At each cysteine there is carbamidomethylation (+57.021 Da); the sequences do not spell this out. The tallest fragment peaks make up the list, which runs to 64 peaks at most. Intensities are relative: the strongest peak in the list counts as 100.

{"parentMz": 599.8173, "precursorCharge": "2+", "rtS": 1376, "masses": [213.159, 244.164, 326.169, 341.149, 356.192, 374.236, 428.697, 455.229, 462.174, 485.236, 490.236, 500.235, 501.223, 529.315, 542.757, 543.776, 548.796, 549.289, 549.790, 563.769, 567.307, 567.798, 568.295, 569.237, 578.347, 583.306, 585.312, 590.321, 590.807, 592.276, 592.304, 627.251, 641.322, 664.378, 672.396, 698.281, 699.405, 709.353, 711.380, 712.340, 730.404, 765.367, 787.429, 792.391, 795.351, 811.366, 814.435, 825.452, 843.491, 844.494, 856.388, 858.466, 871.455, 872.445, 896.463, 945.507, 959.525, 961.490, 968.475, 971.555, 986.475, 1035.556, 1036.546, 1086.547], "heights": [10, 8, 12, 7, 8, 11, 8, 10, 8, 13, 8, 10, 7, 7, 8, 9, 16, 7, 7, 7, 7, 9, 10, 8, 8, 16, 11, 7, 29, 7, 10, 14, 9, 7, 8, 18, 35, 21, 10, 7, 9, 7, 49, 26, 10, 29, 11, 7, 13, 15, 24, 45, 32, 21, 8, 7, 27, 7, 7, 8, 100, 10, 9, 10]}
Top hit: IVDGDVPENLK
Posterior probability: 0.99
Modifications: none
Calculated mass: 1197.6241 Da
Error: -3.4 ppm
Bond coverage: 5 of 10
Precursor neutral mass: 1197.620 Da
Explained peaks:
986.475 y9
699.405 y6
871.455 y8
590.807 prec-H2O++
583.306 y5-NH3
485.236 y9-NH3++
326.169 internal VPE
814.435 y7
374.236 y3
500.235 b5
213.159 b2
968.475 y9-H2O

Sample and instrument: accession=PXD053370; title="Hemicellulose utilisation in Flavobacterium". The sample was prepared from Flavobacterium sp. F52. Sample conditions: material: whole cells; medium: minimal A medium with glucose. Digestion of the proteins employed trypsin. Measured on Orbitrap Fusion.